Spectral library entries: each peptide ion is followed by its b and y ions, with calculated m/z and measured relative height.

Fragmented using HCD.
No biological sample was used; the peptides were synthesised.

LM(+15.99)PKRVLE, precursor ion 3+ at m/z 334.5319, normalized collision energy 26
[148.0604 210] y1
[321.6914 40] b5++
[322.7081 20] y5++
[371.2345 999] y6++
[427.7677 20] b7++
[444.7522 609] y7++
[516.3140 100] y4
[644.4090 200] y5
[741.4617 90] y6

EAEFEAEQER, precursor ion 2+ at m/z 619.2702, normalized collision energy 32
[175.1190 140] y1
[201.0870 260] b2
[304.1616 90] y2
[330.1296 160] b3
[432.2201 230] y3
[454.7090 30] y7++
[477.1980 30] b4
[561.2627 330] y4
[632.2998 999] y5
[761.3424 779] y6
[908.4108 669] y7
[1037.4534 280] y8
[1108.4906 30] y9

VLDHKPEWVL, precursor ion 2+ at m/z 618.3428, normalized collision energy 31
[132.1019 190] y1
[213.1598 365] b2
[231.1703 270] y2
[417.2496 95] y3
[454.7531 111] y7++
[465.2456 270] b4
[503.2613 999] b8++
[512.2665 301] y8++
[552.7955 714] b9++
[568.8086 222] y9++
[593.3406 396] b5
[643.3450 333] y5
[771.4399 222] y6
[819.4359 460] b7
[908.4988 190] y7
[1005.5153 840] b8
[1023.5258 428] y8

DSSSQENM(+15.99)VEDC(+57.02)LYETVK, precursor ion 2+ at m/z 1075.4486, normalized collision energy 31
[147.1128 749] y1
[203.0663 350] b2
[246.1812 490] y2
[290.0983 140] b3
[347.2289 959] y3
[476.2715 879] y4
[505.1889 190] b5
[634.2314 270] b6
[639.3348 829] y5
[748.2744 90] b7
[752.4189 290] y6
[895.3098 240] b8
[912.4495 430] y7
[1017.9352 90] y17++
[1027.4764 709] y8
[1156.5190 999] y9
[1255.5875 559] y10
[1402.6229 90] y11
[1645.7084 130] y13

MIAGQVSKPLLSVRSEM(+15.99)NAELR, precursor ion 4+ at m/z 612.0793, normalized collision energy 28
[175.1190 24] y1
[245.1318 144] b2
[288.2030 48] y2
[316.1689 24] b3
[544.2909 36] y14+++
[600.3174 36] b6
[615.9999 24] y16+++
[649.0227 36] y17+++
[654.3223 36] y11++
[691.7089 24] y18+++
[710.7161 156] y19+++
[710.8643 24] y12++
[734.3951 999] y20+++
[749.3610 24] y6
[767.4063 24] y13++
[772.0898 169] y21+++
[784.4531 36] b15++
[815.9327 180] y14++
[879.9802 12] y15++
[923.4962 84] y16++
[973.0304 24] y17++

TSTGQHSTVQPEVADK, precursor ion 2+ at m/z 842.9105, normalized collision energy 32
[147.1128 214] y1
[262.1397 357] y2
[333.1768 535] y3
[432.2453 357] y4
[475.2147 71] b5
[605.8068 250] y11++
[612.2736 285] b6
[627.2914 107] b12++
[658.3406 999] y6
[698.3468 178] y13++
[699.3057 178] b7
[748.8706 285] y14++
[786.3992 178] y7
[792.3867 143] y15++
[800.3533 143] b8
[885.4677 143] y8
[899.4218 357] b9
[986.5153 214] y9
[1027.4803 892] b10
[1073.5474 500] y10
[1210.6062 285] y11
[1253.5757 143] b12
[1352.6440 143] b13
[1423.6812 71] b14

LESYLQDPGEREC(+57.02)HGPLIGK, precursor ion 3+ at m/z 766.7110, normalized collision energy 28
[147.1128 10] y1
[204.1343 40] y2
[243.1339 380] b2
[317.2183 30] y3
[330.1660 130] b3
[493.2293 50] b4
[527.3552 30] y5
[583.8086 10] y10++
[584.3766 60] y6
[606.3134 40] b5
[676.8406 10] y12++
[721.4355 10] y7
[725.3670 999] y13++
[734.3719 10] b6
[782.8805 180] y14++
[846.9097 290] y15++
[849.3989 50] b7
[903.4518 320] y16++
[984.9835 140] y17++
[991.4573 20] b17++
[1028.4995 709] y18++
[1047.9993 20] b18++
[1093.0208 80] y19++
[1449.7267 20] y13